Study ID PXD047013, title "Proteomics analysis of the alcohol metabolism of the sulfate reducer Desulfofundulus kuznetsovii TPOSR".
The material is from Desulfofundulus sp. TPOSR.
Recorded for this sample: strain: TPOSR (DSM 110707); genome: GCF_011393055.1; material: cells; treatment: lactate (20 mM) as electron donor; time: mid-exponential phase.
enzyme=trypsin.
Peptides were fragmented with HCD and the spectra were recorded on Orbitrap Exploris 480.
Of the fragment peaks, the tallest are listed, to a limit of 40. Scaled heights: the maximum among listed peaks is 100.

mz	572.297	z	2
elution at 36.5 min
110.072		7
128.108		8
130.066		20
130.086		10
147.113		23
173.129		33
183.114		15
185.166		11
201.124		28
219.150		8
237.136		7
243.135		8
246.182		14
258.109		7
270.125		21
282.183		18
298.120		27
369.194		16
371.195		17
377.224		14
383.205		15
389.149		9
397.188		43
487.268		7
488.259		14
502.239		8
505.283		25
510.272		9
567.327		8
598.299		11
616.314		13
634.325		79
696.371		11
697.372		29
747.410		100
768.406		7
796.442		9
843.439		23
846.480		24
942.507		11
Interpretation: (-18.01)-EWVLEQMVK
ID confidence: 75%
Could also be: none
Neutral mass: 1142.579 Da
Annotation:
  130.086 y(1)-NH3+
  147.113 y(1)+
  243.135 internal-LE
  246.182 y(2)+
  258.109 internal-EQ
  270.125 a(2)+
  298.120 b(2)+
  369.194 a(3)+
  371.195 internal-LEQ
  377.224 y(3)+
  389.149 internal-EQM
  397.188 b(3)+
  488.259 y(4)-NH3+
  502.239 internal-LEQM
  505.283 y(4)+
  510.272 b(4)+
  616.314 y(5)-H2O+
  634.325 y(5)+
  747.410 y(6)+
  846.480 y(7)+